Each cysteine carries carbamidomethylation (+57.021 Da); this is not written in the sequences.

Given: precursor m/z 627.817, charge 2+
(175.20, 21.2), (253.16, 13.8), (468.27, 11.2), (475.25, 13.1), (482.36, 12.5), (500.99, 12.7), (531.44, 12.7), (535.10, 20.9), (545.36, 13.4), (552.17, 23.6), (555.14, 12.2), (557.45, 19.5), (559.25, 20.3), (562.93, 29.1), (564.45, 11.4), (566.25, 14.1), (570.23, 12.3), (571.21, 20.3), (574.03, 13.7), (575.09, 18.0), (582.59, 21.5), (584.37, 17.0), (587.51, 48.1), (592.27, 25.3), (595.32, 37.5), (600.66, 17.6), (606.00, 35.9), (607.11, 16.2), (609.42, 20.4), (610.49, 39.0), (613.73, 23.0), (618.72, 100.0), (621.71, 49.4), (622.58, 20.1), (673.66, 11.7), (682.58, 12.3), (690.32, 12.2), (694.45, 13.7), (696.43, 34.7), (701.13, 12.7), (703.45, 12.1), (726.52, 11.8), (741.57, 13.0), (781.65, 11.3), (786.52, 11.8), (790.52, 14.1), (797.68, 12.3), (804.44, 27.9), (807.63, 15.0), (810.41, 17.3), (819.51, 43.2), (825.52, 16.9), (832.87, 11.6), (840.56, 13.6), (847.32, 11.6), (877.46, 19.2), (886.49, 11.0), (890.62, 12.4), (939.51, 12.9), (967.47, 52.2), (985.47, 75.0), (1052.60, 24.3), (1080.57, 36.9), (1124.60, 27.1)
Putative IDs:
* IRCESGTYIR, firm
PTMs: only the fixed ones
Calculated monoisotopic mass: 1253.6187 Da
Share of listed intensity explained: 35%
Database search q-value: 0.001
Neutral mass: 1253.619 Da
Stretches of unproven order: I1-R2
Assignments:
  175.20 y1
  253.16 b2-NH3
  559.25 b4
  609.42 y5
  618.72 prec-H2O++
  696.43 y6
  703.45 b6
  804.44 b7
  825.52 y7
  939.51 a8
  967.47 b8
  985.47 y8
  1052.60 a9
  1080.57 b9
  1124.60 y9-NH3

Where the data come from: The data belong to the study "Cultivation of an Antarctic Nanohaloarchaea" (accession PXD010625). Sample conditions: run type: fraction series; organism: Candidatus Nanohaloarchaeum antarcticus with Halorubrum lacusprofundi (enrichment co-culture); material: cells (whole cell protein extract); extract: SDS-PAGE gel slice, in-gel trypsin digest; fraction: gel slice below 52 kDa. The protein sample was treated with trypsin for digestion. Spectrometer: Orbitrap Fusion Lumos. Fragment tolerance: 0.5 m/z.